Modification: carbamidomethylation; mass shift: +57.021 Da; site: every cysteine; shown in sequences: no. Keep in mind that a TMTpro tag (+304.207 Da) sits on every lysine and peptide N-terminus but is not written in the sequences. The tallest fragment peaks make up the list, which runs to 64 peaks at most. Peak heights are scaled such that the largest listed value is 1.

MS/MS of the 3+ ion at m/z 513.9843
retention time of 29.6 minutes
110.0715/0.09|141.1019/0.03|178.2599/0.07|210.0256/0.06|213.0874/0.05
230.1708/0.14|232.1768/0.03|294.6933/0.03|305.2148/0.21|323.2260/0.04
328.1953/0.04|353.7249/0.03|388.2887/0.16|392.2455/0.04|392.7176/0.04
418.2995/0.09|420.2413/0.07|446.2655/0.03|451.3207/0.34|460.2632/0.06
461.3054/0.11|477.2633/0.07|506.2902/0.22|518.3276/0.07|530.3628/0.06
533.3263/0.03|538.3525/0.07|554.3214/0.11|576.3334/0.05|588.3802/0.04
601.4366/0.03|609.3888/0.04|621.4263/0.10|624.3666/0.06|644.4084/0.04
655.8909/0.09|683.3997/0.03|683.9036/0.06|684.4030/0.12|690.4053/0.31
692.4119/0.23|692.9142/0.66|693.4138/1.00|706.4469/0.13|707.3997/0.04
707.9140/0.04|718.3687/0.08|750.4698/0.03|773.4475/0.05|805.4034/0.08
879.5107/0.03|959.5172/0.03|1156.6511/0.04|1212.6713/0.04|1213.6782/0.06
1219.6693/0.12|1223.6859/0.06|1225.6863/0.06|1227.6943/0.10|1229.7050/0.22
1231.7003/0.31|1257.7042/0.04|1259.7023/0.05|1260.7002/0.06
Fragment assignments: y1 at 451.3207, y3 at 621.4263, y4 at 750.4698, y5 at 879.5107, b1 at 418.2995, b5(2+) at 460.2632, b3-NH3 at 644.4084, b4-NH3 at 773.4475, b6-NH3 at 959.5172, whole tag at 305.2148
Best candidate: ISREEGLK (confidence 0.90)
Modified residues: only the fixed ones; Chemical formula: C55[13C]14H120N14[15N]4O20; Species: Mus musculus; Precursor neutral mass: 1538.931 Da

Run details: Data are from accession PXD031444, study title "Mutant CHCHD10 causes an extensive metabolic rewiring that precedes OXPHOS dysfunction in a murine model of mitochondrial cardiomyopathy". Sample origin: Mus musculus. Recorded for this sample: material: heart. Protease used: trypsin. The instrument was Orbitrap Fusion Lumos, and the fragmentation method was HCD.